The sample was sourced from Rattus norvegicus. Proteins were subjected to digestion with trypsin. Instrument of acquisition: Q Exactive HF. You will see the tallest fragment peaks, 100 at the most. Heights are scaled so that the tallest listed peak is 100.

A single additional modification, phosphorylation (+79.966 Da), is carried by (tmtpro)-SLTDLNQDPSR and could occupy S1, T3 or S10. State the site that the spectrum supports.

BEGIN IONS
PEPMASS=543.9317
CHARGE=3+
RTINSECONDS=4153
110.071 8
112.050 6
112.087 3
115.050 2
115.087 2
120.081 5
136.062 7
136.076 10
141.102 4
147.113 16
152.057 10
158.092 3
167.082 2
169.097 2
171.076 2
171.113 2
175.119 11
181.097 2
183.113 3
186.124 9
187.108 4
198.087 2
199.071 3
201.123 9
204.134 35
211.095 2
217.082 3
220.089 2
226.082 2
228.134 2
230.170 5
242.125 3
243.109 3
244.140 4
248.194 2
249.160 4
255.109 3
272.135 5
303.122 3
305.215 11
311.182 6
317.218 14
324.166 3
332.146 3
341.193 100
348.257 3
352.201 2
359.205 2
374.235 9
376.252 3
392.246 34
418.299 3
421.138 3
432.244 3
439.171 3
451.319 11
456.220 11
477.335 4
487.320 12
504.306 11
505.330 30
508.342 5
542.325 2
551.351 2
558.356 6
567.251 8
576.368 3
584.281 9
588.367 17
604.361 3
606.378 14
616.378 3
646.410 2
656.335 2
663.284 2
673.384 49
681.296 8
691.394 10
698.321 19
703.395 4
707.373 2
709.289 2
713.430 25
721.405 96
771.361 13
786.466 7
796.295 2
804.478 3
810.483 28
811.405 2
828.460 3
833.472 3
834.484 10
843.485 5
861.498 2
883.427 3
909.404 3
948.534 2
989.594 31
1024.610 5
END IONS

Agreement with b3 at 606.378, b4 at 721.405 and b5 at 834.484 is found for S10 but not for T3. Checked against b1 at 392.246, b2 at 505.330 and b4 at 721.405: S10 fits, no fit for S1. The residue carrying it is S10: (tmtpro)-SLTDLNQDPS(ph)R.

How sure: high
Assigned peaks:
112.087: imm. R-NH3
158.092: y1-NH3
175.119: y1
199.071: int. TD-H2O
217.082: int. TD
220.089: y3++
228.134: int. LN
243.109: int. NQ
244.140: y2-H3PO4
305.215: tag ion
341.193: y3-H3PO4
392.246: b1
439.171: y3
456.220: y4-H3PO4
477.335: a2
487.320: b2-H2O
505.330: b2
584.281: y5-H3PO4
588.367: b3-H2O
606.378: b3
698.321: y6-H3PO4
703.395: b4-H2O
721.405: b4
796.295: y6
811.405: y7-H3PO4
834.484: b5
948.534: b6